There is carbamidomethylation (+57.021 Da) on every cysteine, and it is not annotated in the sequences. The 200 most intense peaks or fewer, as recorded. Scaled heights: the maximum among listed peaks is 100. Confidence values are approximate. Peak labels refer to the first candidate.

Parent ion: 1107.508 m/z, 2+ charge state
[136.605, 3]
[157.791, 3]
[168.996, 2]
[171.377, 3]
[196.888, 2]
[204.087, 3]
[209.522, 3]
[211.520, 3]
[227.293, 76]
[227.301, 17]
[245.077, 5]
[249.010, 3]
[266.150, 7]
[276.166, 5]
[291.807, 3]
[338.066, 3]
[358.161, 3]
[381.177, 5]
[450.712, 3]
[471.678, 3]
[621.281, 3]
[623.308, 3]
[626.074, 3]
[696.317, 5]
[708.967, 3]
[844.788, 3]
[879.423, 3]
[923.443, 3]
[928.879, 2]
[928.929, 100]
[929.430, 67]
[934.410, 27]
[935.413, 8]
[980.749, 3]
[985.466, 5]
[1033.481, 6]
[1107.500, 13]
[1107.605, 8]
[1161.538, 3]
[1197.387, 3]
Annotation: y2 276.166 | y5 621.281 | y8 934.410 | y9 1033.481 | y10 1161.538 | y17²⁺ 928.929 | y18²⁺ 985.466 | b2 245.077 | b3 358.161 | b6 623.308 | precursor²⁺ 1107.500 | internal-PPA 266.150 | internal-PPAD 381.177 | y17²⁺ 13C 929.430 | y8 13C 935.413
Proposed peptide: EDIPPADLSDQVPDTESETR, probability 0.90
Calculated mass: 2212.9972 Da | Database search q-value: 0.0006 | Source protein: Complement C3 (C3, P01024) | Protein's organism: Homo sapiens | Neutral mass: 2213.001 Da | Order not shown by the fragments: E1-D2, P4-A6, D7-D10, P13-T15, E16-E18, T19-R20

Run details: Taxon: Homo sapiens. Digested with trypsin. Acquired on Orbitrap Exploris 480 with HCD.